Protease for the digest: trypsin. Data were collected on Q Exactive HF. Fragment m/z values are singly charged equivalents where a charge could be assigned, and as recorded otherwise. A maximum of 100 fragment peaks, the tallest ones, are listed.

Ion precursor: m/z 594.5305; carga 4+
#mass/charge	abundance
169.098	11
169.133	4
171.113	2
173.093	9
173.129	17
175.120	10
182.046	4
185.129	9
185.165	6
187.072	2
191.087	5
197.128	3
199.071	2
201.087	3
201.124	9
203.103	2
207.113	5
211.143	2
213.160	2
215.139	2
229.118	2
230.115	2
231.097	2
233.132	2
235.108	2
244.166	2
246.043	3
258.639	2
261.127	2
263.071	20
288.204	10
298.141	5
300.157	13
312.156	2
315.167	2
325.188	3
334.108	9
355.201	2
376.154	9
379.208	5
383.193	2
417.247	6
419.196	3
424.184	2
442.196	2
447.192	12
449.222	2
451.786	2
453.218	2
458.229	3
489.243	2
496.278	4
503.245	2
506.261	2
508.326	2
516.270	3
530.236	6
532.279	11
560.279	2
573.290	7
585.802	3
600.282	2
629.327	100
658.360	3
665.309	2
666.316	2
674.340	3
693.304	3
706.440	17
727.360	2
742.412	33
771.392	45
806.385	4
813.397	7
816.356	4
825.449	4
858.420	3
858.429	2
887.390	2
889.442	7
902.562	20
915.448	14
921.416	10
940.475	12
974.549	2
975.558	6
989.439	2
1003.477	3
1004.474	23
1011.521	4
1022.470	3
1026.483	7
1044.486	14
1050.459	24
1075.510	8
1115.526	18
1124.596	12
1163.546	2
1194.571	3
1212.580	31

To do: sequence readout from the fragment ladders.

Neutral mass 2374.093 Da (precursor m/z 594.5305, 4+).

y series | from C-terminus | start H2O + H+ (19.018):
y1 175.120: +156.102 = R
y3 379.208: +204.088 = possibly F + G
y4 516.270: +137.062 = H
y5 573.290: +57.020 = G
y6 674.340: +101.050 = T
y7 771.392: +97.052 = P
y8 858.420: +87.028 = S
y9 915.448: +57.028 = G
y10 1044.486: +129.038 = E
y11 1115.526: +71.040 = A
y12 1212.580: +97.054 = P
Mass difference, last y ion to MH+: 1162.52 = a gap (residues unknown)

The b-ion series, read from the N-terminus, with a start of 1.007 (one proton):
b2 235.108: +234.101 = possibly A + Y, or F + S, or H + P
b? 530.236: +295.128 = a gap (residues unknown)
b? 693.304: +163.068 = Y
b? 806.385: +113.081 = L/I
b? 921.416: +115.031 = D
b? 1050.459: +129.043 = E
b? 1163.546: +113.087 = L/I

Combined: {234.101}{295.128}YLDELPAEGSPTGH{204.088}R. These steps give only the mass of each gap. Each L may be isoleucine.

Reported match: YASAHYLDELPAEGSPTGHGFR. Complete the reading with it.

YA weighs 234.100, for the gap of 234.101.
SAH weighs 295.128, for the gap of 295.128.
GF weighs 204.090, for the gap of 204.088.
Its calculated mass is 2374.098 Da, and the precursor gives 2374.093.

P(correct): 99%
Labelled peaks: y1 at 175.12; a2 at 207.11; internal-ASA at 230.12; b2 at 235.11; y4²⁺ at 258.64; internal-PAE at 298.14; y3 at 379.21; internal-PAEGS at 442.20; y9-H2O²⁺ at 449.22; y9²⁺ at 458.23; y4 at 516.27; b5 at 530.24; y5 at 573.29; a6 at 665.31; b12²⁺ at 666.32; y6 at 674.34; b6 at 693.30; y7 at 771.39; b7 at 806.39; y8 at 858.42; y9 at 915.45; b8 at 921.42; y10-H2O at 1026.48; y10 at 1044.49; b9 at 1050.46; y11 at 1115.53; b10 at 1163.55; y12-H2O at 1194.57; y12 at 1212.58